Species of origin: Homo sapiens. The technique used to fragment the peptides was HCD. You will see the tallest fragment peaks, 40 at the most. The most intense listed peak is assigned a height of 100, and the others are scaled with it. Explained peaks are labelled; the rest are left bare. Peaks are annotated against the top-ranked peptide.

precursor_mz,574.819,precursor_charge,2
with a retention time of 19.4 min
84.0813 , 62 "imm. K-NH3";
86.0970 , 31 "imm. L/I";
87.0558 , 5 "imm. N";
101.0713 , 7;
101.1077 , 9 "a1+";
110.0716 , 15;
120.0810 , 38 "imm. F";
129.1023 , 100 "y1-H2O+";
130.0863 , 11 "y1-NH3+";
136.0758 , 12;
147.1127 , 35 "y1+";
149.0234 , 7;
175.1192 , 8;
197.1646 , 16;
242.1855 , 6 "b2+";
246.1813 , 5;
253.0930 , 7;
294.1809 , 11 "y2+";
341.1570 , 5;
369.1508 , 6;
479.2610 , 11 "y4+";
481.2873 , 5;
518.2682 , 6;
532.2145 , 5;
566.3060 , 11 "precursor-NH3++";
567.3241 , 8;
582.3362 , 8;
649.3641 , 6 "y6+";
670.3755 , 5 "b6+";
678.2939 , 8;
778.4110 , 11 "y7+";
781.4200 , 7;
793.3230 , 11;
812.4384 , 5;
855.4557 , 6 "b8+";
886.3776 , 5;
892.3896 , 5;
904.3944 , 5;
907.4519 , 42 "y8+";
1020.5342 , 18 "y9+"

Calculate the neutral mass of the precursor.
1147.623 Da, i.e. (m/z − 1.00728) × 2.

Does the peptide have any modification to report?
No, none to report.

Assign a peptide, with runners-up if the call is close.
KIEEAVNAFK
Estimated probability: 99%

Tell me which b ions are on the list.
b2, b6 and b8.